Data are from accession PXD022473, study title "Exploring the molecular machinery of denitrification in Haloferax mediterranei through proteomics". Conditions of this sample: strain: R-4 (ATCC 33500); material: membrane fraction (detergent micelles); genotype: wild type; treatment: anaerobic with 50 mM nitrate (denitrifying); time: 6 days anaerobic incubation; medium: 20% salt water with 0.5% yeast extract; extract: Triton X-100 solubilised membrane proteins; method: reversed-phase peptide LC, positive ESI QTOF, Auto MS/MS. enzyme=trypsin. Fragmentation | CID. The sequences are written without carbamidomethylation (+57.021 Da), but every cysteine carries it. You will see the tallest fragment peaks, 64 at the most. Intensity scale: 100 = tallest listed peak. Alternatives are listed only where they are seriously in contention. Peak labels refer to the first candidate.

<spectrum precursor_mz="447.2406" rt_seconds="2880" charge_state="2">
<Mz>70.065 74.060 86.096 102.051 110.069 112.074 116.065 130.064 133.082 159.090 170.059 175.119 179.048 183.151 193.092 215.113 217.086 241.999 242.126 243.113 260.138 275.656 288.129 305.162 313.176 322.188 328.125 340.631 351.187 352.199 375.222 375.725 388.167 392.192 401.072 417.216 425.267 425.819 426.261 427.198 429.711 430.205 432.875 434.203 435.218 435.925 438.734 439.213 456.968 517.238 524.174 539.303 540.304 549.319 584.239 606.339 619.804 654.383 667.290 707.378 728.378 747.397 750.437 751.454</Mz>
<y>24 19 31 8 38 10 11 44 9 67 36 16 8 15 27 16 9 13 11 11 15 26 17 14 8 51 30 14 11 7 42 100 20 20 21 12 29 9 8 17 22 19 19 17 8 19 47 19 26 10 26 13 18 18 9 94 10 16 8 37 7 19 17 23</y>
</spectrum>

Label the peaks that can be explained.
y1+ at 175.12, y2+ at 322.19, y4+ at 549.32, y5+ at 606.34, y6+ at 707.38, b2+ at 288.13, y2-NH3+ at 305.16, a2+ at 260.14, imm T at 74.06, imm W at 159.09

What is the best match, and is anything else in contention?
  WTGVQFR	90%